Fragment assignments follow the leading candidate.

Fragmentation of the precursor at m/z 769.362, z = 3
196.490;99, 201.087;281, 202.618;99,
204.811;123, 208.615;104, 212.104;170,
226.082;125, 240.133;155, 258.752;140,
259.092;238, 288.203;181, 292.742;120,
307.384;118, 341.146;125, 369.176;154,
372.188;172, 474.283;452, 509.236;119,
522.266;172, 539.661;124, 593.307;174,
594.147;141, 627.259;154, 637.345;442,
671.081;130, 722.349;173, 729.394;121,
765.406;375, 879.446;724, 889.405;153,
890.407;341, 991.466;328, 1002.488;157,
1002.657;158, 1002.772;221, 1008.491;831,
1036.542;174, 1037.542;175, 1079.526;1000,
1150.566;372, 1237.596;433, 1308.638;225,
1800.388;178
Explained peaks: 288.203 [y(2) +IR], 474.283 [y(3) +W], 637.345 [y(4) +Y], 765.406 [y(5) +Q], 879.446 [y(6) +N], 1008.491 [y(7) +E], 1079.526 [y(8) +A], 1150.566 [y(9) +A], 1237.596 [y(10) +S], 1308.638 [y(11) +A], 372.188 [b(3) +EKN], 991.466 [y(7)-NH3], 240.133 [b(2)-H2O], 522.266 [b(5)-H2O], 593.307 [b(6)-H2O], 722.349 [b(7)-H2O], 201.087 [int AE], 212.104 [int NP], 259.092 [int EE], 369.176 [int PAAE], 627.259 [int PAAEEE]
Putative peptide: EKNPAAEEEASAAENQYWIR - almost certain, 99%
Modifications: none
Formula: C99H148N28O36
Calculated monoisotopic mass: 2305.0611 Da
Protein: Uncharacterized protein (CT1920, Q8KB69)
Location: 58-77
Residues whose order the peaks leave open: E1-N3, P4-E9, I19-R20

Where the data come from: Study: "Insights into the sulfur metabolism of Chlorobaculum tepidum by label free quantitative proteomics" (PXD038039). The sample was taken from Chlorobaculum tepidum TLS. Lysis in S-TRAP buffer, TCEP/IAA, S-TRAP digestion, C18 desalting; nanoLC (C18, 45 min gradient for globules, 180 min for cells) on Orbitrap Fusion Lumos, DDA, HCD. Sample details: material: whole cell lysate; time: 20 hours post incubation. Digest: trypsin. Fragmentation: HCD.